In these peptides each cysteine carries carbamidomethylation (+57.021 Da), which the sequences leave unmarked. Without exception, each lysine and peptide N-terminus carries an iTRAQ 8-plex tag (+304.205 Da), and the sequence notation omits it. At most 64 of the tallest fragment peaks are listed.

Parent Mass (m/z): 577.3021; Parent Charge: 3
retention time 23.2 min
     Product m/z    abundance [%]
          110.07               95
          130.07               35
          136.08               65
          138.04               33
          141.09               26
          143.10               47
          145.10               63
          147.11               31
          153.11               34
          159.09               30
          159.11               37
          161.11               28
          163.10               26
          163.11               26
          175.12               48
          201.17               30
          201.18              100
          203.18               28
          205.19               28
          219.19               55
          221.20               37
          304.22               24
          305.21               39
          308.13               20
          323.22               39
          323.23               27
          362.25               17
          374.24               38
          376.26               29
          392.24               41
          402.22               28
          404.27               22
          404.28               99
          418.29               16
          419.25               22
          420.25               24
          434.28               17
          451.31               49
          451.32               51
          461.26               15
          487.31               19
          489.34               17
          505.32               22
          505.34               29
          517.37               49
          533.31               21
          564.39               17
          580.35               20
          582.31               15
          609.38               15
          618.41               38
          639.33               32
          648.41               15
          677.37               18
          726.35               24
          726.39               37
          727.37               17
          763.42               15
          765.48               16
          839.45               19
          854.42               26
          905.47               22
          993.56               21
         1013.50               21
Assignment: VIMNNQSGYLMR (99%)
Calculated mass: 1728.8958 Da
Precursor mass error: -6.5 ppm
Explained intensity: 19%
Measured neutral mass: 1728.884 Da
Order not shown by the fragments: Y9-M11
Assignments: 136.08 is imm(Y), 175.12 is y1, 402.22 is y3-NH3, 404.28 is b1, 517.37 is b2, 582.31 is y4, 639.33 is y5, 648.41 is b3, 726.35 is y6, 854.42 is y7

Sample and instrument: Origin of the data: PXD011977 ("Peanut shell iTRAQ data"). Organism of origin: Arachis hypogaea. Sample conditions: run type: fraction series; material: shell; extract: high-pH reversed-phase peptide fraction; itraq channels: mixed treatment conditions. Peptides were produced with trypsin as the protease. Acquisition instrument: TripleTOF 5600.